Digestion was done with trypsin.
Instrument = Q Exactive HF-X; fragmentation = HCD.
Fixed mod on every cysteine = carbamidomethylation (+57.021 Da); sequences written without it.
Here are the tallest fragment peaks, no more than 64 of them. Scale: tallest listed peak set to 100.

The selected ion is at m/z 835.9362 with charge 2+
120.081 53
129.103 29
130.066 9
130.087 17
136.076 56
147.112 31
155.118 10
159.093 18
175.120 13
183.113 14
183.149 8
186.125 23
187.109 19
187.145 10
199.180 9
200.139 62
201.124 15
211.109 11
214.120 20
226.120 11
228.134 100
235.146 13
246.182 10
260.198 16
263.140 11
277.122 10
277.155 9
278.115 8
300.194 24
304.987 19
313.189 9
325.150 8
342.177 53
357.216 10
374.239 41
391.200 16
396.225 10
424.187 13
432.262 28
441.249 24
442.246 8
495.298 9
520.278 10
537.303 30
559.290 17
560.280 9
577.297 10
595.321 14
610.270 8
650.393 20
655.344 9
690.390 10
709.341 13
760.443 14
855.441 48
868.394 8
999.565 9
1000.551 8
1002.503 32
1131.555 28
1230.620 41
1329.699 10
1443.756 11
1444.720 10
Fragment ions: imm. F = 120.081, y1-H2O = 129.103, y1-NH3 = 130.087, imm. Y = 136.076, y1 = 147.112, imm. W = 159.093, int. NV-CO = 186.125, a2 = 200.139, b2-NH3 = 211.109, int. NV = 214.120, b2 = 228.134, y2 = 246.182, int. NVV = 313.189, b3-NH3 = 325.150, b3 = 342.177, int. PYY = 424.187, y3 = 432.262, b4 = 441.249, y4 = 595.321, int. PYYW = 610.270, y6 = 855.441, y7 = 1002.503, y8 = 1131.555, y9 = 1230.620, y10 = 1329.699, y11 = 1443.756
Peptide: NLNVVEFPYYWVK
Confidence: very high
Also possible: -
Modifications: none | Elemental formula: C83H115N17O20 | Theoretical neutral mass: 1669.8504 Da | Cleavages seen: 10 of 12 | Precursor neutral mass: 1669.858 Da